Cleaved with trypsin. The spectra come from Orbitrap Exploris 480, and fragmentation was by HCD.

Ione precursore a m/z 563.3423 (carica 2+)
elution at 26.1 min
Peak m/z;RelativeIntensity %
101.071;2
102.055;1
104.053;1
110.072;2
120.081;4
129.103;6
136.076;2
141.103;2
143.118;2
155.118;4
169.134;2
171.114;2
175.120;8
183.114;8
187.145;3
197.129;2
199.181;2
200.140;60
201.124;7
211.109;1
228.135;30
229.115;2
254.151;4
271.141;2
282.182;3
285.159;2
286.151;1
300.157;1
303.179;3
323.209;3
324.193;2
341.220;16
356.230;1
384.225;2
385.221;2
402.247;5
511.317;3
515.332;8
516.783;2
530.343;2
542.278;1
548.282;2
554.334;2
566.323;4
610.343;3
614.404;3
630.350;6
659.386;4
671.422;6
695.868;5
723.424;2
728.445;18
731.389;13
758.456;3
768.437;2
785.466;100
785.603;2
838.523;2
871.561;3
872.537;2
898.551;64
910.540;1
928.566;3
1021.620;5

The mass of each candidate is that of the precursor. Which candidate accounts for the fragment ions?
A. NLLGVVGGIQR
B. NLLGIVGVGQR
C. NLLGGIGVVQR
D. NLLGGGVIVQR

Selected: D, NLLGGGVIVQR.

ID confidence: 0.99
Marked peaks:
y8 785.466
y9 898.551
a2 200.140
b2 228.135
y7 728.445
b3 341.220
y4 515.332
y1 175.120
y6 671.422
y3 402.247
y5 614.404
b3-H2O 323.209
y2 303.179
prec-H2O++ 554.334
b3-NH3 324.193
int(LG-CO) 143.118
Imm-Q 101.071
int(LGGG) 285.159
int(LG) 171.114
y3-NH3 385.221
int(GGGV) 271.141
y8-NH3 768.437
y2-NH3 286.151
b2-NH3 211.109